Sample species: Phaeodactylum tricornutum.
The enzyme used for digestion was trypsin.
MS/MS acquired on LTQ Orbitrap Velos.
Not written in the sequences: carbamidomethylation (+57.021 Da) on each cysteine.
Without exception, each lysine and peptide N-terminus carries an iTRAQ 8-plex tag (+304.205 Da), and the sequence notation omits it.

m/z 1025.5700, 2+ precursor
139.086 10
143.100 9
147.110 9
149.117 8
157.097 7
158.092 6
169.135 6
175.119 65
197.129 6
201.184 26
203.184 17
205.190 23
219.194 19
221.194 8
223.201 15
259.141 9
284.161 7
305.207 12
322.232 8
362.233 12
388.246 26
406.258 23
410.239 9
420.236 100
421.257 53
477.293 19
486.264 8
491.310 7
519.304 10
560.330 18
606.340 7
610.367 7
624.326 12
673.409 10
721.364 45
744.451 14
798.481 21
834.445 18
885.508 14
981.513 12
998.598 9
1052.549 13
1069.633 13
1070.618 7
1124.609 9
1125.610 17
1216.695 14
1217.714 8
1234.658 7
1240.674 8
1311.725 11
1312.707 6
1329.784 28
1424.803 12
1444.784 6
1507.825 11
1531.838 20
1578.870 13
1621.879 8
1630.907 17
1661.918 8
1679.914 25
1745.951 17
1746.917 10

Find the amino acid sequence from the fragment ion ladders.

Neutral precursor mass: 2049.125 Da, from m/z 1025.5700 at charge 2+.

y-ion ladder, read starting at the C-terminus, from H2O plus a proton (19.018):
y1 175.119: +156.101 = R
y ion 798.481: +623.362 = a gap, left open
y ion 885.508: +87.027 = S
y ion 998.598: +113.090 = L/I
y ion 1069.633: +71.035 = A
y ion 1216.695: +147.062 = F
y ion 1329.784: +113.089 = L/I
y ion 1531.838: +202.054 = possibly D + S
y ion 1630.907: +99.069 = V
Final y -> MH+: 419.23 = D with the terminal +304.21

b series (read from the N-terminus; start 1.007, a proton):
b1 420.236: +419.229 = D with the terminal +304.21
b2 519.304: +99.068 = V
b3 606.340: +87.036 = S
b4 721.364: +115.024 = D
b5 834.445: +113.081 = L/I
b6 981.513: +147.068 = F
b7 1052.549: +71.036 = A

The steps fix DVSDLFALS(623.362 Da)R, where a mass stands for residues that they leave open. L stands for leucine or isoleucine, which have the same mass.

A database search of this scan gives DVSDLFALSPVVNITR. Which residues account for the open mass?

PVVNIT accounts for the 623.362 gap (calc. 623.364).
The whole peptide comes to 2049.141 Da, against 2049.125 measured.

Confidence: 99%
Fragment ions: 175.119 [y1]; 798.481 [y7]; 885.508 [y8]; 998.598 [y9]; 1069.633 [y10]; 1216.695 [y11]; 1329.784 [y12]; 1531.838 [y14]; 1630.907 [y15]; 420.236 [b1]; 519.304 [b2]; 606.340 [b3]; 721.364 [b4]; 834.445 [b5]; 981.513 [b6]; 1052.549 [b7]; 1661.918 [b13]; 158.092 [y1-NH3]; 259.141 [y2-NH3]; 486.264 [y4-NH3]; 1234.658 [b9-H2O]; 491.310 [a2]; 197.129 [internal PV]; 284.161 [internal SPV]; 410.239 [internal PVVN]